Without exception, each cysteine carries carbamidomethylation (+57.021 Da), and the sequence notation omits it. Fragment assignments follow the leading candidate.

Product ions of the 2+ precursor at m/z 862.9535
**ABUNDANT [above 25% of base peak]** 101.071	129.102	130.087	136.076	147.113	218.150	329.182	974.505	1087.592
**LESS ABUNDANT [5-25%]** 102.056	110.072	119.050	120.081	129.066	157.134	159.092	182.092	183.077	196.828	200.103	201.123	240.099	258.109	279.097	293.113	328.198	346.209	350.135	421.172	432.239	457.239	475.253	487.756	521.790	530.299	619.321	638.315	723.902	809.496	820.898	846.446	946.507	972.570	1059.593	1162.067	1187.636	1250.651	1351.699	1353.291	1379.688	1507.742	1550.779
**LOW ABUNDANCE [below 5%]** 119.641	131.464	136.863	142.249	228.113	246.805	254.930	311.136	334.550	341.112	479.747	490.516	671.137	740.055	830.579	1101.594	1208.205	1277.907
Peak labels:
101.07 → Imm-Q
102.06 → Imm-E
129.10 → y1-H2O+
130.09 → y1-NH3+
136.08 → Imm-Y
147.11 → y1+
200.10 → int(QA)
201.12 → y2-NH3+
218.15 → y2+
240.10 → int(EQ-H2O)
258.11 → int(EQ)
279.10 → b2+
293.11 → int(YE)
328.20 → y3-H2O+
329.18 → y3-NH3+
346.21 → y3+
350.14 → b3+
421.17 → int(YEQ)
457.24 → y4-H2O+
475.25 → y4+
487.76 → b8++
619.32 → b5+
638.32 → y5+
723.90 → y12++
846.45 → b7+
946.51 → a8+
974.51 → b8+
1059.59 → a9+
1087.59 → b9+
1250.65 → b10+
1351.70 → a11+
1379.69 → b11+
1507.74 → b12+
Sequence: YDAIRINQLYEQAK, almost certain, 99%
Mods: none | Molecular formula: C77H121N21O24 | Theoretical neutral mass: 1723.8893 Da | Intensity explained: 76% | Backbone bonds with an ion: 10 of 13 | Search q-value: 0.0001 | Protein: Fermitin family homolog 2 (Fermt2, Q8CIB5) | Protein's organism: Mus musculus | Order taken from the database: Y1-D2, I4-R5, I6-N7

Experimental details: This sample is of Mus musculus origin. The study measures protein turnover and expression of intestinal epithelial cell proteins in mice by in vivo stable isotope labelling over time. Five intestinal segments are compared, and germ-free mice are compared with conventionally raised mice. Experimental condition: fraction: SAX fraction pH 3. The enzyme used for digestion was trypsin. Peptides were fragmented with HCD.